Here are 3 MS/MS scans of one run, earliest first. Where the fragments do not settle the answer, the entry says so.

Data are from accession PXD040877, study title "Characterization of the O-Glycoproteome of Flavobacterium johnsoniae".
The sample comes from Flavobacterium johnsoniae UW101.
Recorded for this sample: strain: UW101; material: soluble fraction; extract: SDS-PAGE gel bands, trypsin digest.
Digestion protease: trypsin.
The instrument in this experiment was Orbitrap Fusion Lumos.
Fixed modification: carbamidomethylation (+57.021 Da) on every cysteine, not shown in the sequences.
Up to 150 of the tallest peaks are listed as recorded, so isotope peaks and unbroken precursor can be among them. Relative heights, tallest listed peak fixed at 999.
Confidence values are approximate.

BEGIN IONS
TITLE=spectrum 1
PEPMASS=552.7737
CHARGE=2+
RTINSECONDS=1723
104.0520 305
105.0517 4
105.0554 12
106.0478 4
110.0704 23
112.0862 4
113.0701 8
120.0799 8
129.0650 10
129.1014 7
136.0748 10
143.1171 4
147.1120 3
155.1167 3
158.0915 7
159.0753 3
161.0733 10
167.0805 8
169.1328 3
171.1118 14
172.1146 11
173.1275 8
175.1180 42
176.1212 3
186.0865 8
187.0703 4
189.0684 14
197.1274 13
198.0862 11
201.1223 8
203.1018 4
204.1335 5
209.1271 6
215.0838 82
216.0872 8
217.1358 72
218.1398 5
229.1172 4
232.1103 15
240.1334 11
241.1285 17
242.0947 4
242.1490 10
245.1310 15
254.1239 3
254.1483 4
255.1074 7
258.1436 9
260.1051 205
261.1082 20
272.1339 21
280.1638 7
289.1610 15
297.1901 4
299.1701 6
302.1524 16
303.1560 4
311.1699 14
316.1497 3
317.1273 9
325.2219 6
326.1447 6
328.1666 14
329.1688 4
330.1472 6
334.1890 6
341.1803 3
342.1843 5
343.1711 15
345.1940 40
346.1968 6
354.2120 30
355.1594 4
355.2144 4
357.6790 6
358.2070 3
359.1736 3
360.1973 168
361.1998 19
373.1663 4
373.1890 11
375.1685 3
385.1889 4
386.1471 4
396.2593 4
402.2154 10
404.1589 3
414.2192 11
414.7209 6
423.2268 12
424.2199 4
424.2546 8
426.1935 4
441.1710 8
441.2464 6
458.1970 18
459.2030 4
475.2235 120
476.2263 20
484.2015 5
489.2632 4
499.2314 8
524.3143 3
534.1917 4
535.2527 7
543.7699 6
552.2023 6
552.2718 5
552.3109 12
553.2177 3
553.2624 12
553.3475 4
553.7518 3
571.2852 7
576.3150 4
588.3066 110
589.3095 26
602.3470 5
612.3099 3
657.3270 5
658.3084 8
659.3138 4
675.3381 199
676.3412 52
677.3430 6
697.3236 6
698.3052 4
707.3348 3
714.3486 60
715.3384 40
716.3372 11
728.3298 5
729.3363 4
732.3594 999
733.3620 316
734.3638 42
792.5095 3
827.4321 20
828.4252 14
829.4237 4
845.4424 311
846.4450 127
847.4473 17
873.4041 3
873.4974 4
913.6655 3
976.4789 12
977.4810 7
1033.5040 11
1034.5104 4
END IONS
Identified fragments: 175.1180 is y1 +R, 289.1610 is y2 +N, 360.1973 is y3 +A, 475.2235 is y4 +D, 588.3066 is y5 +I, 675.3381 is y6 +S, 732.3594 is y7 +G, 845.4424 is y8 +L, 423.2268 is y8 2+, 976.4789 is y9 +M, 1033.5040 is y10 +G, 129.0650 is b2 +AG, 260.1051 is b3 +M, 373.1890 is b4 +L, 158.0915 is y1-NH3, 272.1339 is y2-NH3, 342.1843 is y3-H2O, 343.1711 is y3-NH3, 458.1970 is y4-NH3, 571.2852 is y5-NH3, 657.3270 is y6-H2O, 658.3084 is y6-NH3, 714.3486 is y7-H2O, 715.3384 is y7-NH3, 357.6790 is y7-H2O 2+, 827.4321 is y8-H2O, 414.2192 is y8-H2O 2+, 242.0947 is b3-H2O, 499.2314 is b6-H2O, 612.3099 is b7-H2O, 232.1103 is a3, 345.1940 is a4, 543.7699 is p-H2O 2+, 143.1171 is int LG-CO, 159.0753 is int DA-CO, 161.0733 is int GM-CO, 171.1118 is int LG, 173.1275 is int SI-CO, 186.0865 is int AN, 187.0703 is int DA, 189.0684 is int GM, 201.1223 is int SI, 217.1358 is int ML-CO, 229.1172 is int ID, 240.1334 is int LGS-H2O, 245.1310 is int ML, 258.1436 is int LGS, 302.1524 is int GML, 316.1497 is int SID, 359.1736 is int GMLG, 104.0520 is imm(M), 112.0862 is imm(R-NH3), 105.0554 is imm(M) M+1, 176.1212 is y1 M+1, 218.1398 is int ML-CO M+1, 261.1082 is b3 M+1, 303.1560 is int GML M+1, 346.1968 is a4 M+1, 361.1998 is y3 M+1, 414.7209 is y8-H2O 2+ M+1, 459.2030 is y4-NH3 M+1, 476.2263 is y4 M+1, 589.3095 is y5 M+1, 659.3138 is y6-NH3 M+1, 676.3412 is y6 M+1, 677.3430 is y6 M+2, 716.3372 is y7-NH3 M+1, 733.3620 is y7 M+1, 734.3638 is y7 M+2, 846.4450 is y8 M+1, 847.4473 is y8 M+2, 977.4810 is y9 M+1, 1034.5104 is y10 M+1
Candidates, best first: {"AGMLGSIDANR": 0.99}

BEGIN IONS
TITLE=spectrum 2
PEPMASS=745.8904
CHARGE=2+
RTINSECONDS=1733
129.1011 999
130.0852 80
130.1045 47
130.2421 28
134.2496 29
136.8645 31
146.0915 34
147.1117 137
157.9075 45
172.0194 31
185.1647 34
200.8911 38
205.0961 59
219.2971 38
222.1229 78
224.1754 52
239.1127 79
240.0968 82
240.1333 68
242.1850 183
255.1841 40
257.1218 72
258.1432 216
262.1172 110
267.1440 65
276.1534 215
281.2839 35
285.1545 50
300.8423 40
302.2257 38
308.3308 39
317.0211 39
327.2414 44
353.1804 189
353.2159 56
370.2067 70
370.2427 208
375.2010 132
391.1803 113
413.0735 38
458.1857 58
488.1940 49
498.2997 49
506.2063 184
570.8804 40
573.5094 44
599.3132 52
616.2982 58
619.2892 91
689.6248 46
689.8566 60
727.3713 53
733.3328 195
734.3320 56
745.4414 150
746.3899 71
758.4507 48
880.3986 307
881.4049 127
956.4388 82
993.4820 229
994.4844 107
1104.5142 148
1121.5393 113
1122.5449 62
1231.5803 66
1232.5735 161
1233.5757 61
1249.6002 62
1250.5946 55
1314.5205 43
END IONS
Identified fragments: 147.1117 is y1 +K, 276.1534 is y2 +E, 391.1803 is y3 +D, 506.2063 is y4 +D, 619.2892 is y5 +L, 733.3328 is y6 +N, 880.3986 is y7 +F, 993.4820 is y8 +L, 1121.5393 is y9 +Q, 1249.6002 is y10 +Q, 242.1850 is b2 +LK, 370.2427 is b3 +Q, 498.2997 is b4 +Q, 758.4507 is b6 +LF, 129.1011 is y1-H2O, 130.0852 is y1-NH3, 258.1432 is y2-H2O, 488.1940 is y4-H2O, 1104.5142 is y9-NH3, 1231.5803 is y10-H2O, 1232.5735 is y10-NH3, 616.2982 is y10-H2O 2+, 224.1754 is b2-H2O, 353.2159 is b3-NH3, 599.3132 is b10-H2O 2+, 257.1218 is int QQ, 262.1172 is int FN, 370.2067 is int QQL, 375.2010 is int LFN, 458.1857 is int NLDD, 130.1045 is y1-H2O M+1, 734.3320 is y6 M+1, 881.4049 is y7 M+1, 994.4844 is y8 M+1, 1122.5449 is y9 M+1, 1233.5757 is y10-NH3 M+1, 1250.5946 is y10 M+1
Candidates, best first: {"LKQQLFNLDDEK": 0.99}

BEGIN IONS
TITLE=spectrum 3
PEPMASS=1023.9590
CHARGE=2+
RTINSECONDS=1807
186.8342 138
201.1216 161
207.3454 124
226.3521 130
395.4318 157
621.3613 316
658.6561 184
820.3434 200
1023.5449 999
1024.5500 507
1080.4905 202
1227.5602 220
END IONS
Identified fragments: 1080.4905 is y9, 820.3434 is b7, 1227.5602 is b10 +FFL, 201.1216 is a2
Candidates, best first: {"DINPNEHFFLHCAGGYR": 0.60}